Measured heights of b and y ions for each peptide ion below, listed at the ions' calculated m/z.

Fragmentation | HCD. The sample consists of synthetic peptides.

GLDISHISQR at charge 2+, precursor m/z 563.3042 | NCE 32
171.11 (0.16) b2,
175.12 (0.42) y1,
286.14 (0.68) b3,
303.18 (0.05) y2,
320.68 (0.26) y5(2+),
364.20 (0.32) y6(2+),
390.21 (0.37) y3,
420.74 (0.21) y7(2+),
478.25 (0.42) y8(2+),
503.29 (0.42) y4,
623.31 (0.16) b6,
640.35 (0.47) y5,
727.38 (1.00) y6,
736.40 (0.11) b7,
840.47 (0.16) y7,
955.50 (0.26) y8

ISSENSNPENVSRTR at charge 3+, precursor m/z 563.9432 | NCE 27
201.12 (0.14) b2,
479.76 (0.07) y8(2+),
536.78 (0.05) y9(2+),
580.29 (0.12) y10(2+),
637.32 (0.24) y11(2+),
701.84 (0.13) y12(2+),
745.35 (0.91) y13(2+),
788.87 (1.00) y14(2+)

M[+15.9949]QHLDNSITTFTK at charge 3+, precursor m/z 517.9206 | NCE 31
147.11 (0.06) y1,
248.16 (0.16) y2,
276.10 (0.02) b2,
299.17 (0.03) y5(2+),
321.14 (0.04) b5(2+),
378.16 (0.08) b6(2+),
395.23 (0.17) y3,
413.16 (0.15) b3,
421.68 (0.15) b7(2+),
496.28 (0.19) y4,
526.24 (0.05) b4,
528.74 (0.02) b9(2+),
597.32 (1.00) y5,
641.27 (0.07) b5,
710.41 (0.12) y6,
755.31 (0.10) b6,
797.44 (0.04) y7,
842.35 (0.23) b7

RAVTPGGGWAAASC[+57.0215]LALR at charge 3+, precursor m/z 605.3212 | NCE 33
175.12 (0.16) y1,
288.20 (0.11) y2,
291.67 (0.01) b6(2+),
316.68 (0.02) y5(2+),
320.18 (0.04) b7(2+),
327.21 (0.05) b3,
348.69 (0.07) b8(2+),
359.24 (0.12) y3,
360.20 (0.04) y6(2+),
395.72 (0.01) y7(2+),
428.26 (0.25) b4,
441.73 (0.22) b9(2+),
472.32 (0.14) y4,
477.25 (0.24) b10(2+),
512.77 (0.07) b11(2+),
548.29 (0.02) b12(2+),
582.34 (0.08) b6,
632.35 (0.23) y5,
639.36 (0.12) b7,
696.38 (1.00) b8,
719.39 (0.60) y6,
790.42 (0.71) y7,
861.46 (0.82) y8,
882.46 (0.32) b9,
932.50 (0.48) y9,
953.50 (0.17) b10,
1024.53 (0.07) b11,
1095.57 (0.01) b12

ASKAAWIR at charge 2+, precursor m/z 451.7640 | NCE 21
159.08 (0.07) b2,
175.12 (0.08) y1,
287.17 (0.12) b3,
288.20 (0.05) y2,
358.21 (0.22) b4,
372.73 (0.78) y6(2+),
416.25 (0.45) y7(2+),
429.25 (0.08) b5,
474.28 (0.19) y3,
545.32 (0.49) y4,
615.32 (0.02) b6,
616.36 (1.00) y5,
728.41 (0.06) b7,
744.45 (0.13) y6

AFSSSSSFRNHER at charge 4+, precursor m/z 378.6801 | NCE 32
175.12 (0.50) y1,
219.11 (0.14) b2,
304.16 (0.03) y2,
429.72 (0.11) y6(2+),
441.22 (0.05) y3,
473.24 (0.25) y7(2+),
516.75 (0.52) y8(2+),
555.26 (0.12) y4,
560.27 (1.00) y9(2+),
603.78 (0.67) y10(2+),
647.30 (0.27) y11(2+)

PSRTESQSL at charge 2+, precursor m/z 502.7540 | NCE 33
132.10 (0.59) y1,
185.09 (0.06) b2,
219.13 (0.76) y2,
286.15 (0.08) b5(2+),
329.66 (0.13) b6(2+),
341.19 (0.11) b3,
393.69 (0.46) b7(2+),
437.21 (0.23) b8(2+),
571.28 (0.48) b5,
658.32 (0.52) b6,
786.37 (1.00) b7,
820.42 (0.05) y7,
873.41 (0.30) b8,
907.45 (0.22) y8

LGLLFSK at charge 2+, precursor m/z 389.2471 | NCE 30
147.11 (0.14) y1,
171.11 (0.25) b2,
234.14 (0.50) y2,
284.20 (0.43) b3,
381.21 (0.61) y3,
494.30 (0.38) y4,
607.38 (0.23) y5,
664.40 (1.00) y6

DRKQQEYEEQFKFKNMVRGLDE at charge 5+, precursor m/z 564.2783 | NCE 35
148.06 (1.00) y1,
263.09 (0.21) y2,
264.65 (0.10) b4(2+),
272.14 (0.10) b2,
328.68 (0.05) b5(2+),
393.20 (0.11) b6(2+),
400.23 (0.09) b3,
410.21 (0.02) y7(2+),
474.73 (0.12) b7(2+),
528.29 (0.09) b4,
531.27 (0.07) y9(2+),
539.25 (0.14) b8(2+),
580.96 (0.01) y14(3+),
586.28 (0.04) b13(3+),
589.29 (0.13) y5,
603.77 (0.12) b9(2+),
604.81 (0.04) y10(2+),
628.98 (0.07) b14(3+),
656.35 (0.04) b5,
666.99 (0.04) b15(3+),
667.80 (0.06) b10(2+),
678.33 (0.01) y16(3+),
688.36 (0.11) y6,
710.67 (0.01) b16(3+),
741.34 (0.03) b11(2+),
742.39 (0.03) y12(2+),
785.39 (0.04) b6,
805.38 (0.02) b12(2+),
806.42 (0.02) y13(2+),
819.40 (0.05) y7,
870.94 (0.02) y14(2+),
878.92 (0.01) b13(2+),
933.45 (0.02) y8,
935.46 (0.02) y15(2+),
948.45 (0.01) b7,
1061.54 (0.04) y9,
1077.50 (0.01) b8